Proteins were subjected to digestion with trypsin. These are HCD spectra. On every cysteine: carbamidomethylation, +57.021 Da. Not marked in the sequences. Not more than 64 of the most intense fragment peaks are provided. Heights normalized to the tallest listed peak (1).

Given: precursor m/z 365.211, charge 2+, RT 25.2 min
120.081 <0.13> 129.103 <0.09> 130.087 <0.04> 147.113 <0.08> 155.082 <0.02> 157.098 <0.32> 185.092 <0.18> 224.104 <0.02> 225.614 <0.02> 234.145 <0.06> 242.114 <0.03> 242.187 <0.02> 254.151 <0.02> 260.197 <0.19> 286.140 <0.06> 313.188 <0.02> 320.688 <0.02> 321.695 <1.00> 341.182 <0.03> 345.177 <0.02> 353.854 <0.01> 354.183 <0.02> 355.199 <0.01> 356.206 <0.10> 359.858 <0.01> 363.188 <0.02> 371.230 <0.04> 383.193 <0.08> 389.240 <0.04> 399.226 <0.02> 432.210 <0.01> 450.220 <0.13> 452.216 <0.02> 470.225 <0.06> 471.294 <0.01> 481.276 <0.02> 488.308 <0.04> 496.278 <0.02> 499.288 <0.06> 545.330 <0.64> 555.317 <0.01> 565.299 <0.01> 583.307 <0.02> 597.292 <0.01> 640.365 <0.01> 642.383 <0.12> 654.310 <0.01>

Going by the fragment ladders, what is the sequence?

With a charge of 2+, the precursor at m/z 365.211 amounts to 728.407 Da as a neutral molecule.

Start at 19.018 (water plus a proton) and follow the y series from the C-terminus:
y1 147.113: +128.095 = K
y2 260.197: +113.084 = L/I
y3 389.240: +129.043 = E
y4 488.308: +99.068 = V
y5 545.330: +57.022 = G
y6 642.383: +97.053 = P
Step from the last y ion to MH+: 87.03 = S

Reading from the N-terminal end, the b series starts at a proton (1.007):
b2 185.092: +184.085 = possibly P + S
b3 242.114: +57.022 = G
b4 341.182: +99.068 = V
b5 470.225: +129.043 = E
b6 583.307: +113.082 = L/I
From the final b ion to the full peptide (MH+, water subtracted): 128.10 = K

Peptide: SPGVEIK | calculated mass: 728.407 Da. The ladders do not distinguish L from I.

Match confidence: firm
What each peak is: 129.103: y1-18, 130.087: y1-17, 147.113: y1, 155.082: internal-PG, 157.098: a2, 185.092: b2, 224.104: b3-18, 242.114: b3, 242.187: y2-18, 254.151: internal-PGV, 260.197: y2, 286.140: internal-GVE, 313.188: a4, 321.695: y6(2+), 341.182: b4, 356.206: prec-18(2+), 371.230: y3-18, 383.193: internal-PGVE, 389.240: y3, 399.226: internal-GVEI, 452.216: b5-18, 470.225: b5, 488.308: y4, 496.278: internal-PGVEI, 545.330: y5, 555.317: a6, 565.299: b6-18, 583.307: b6, 642.383: y6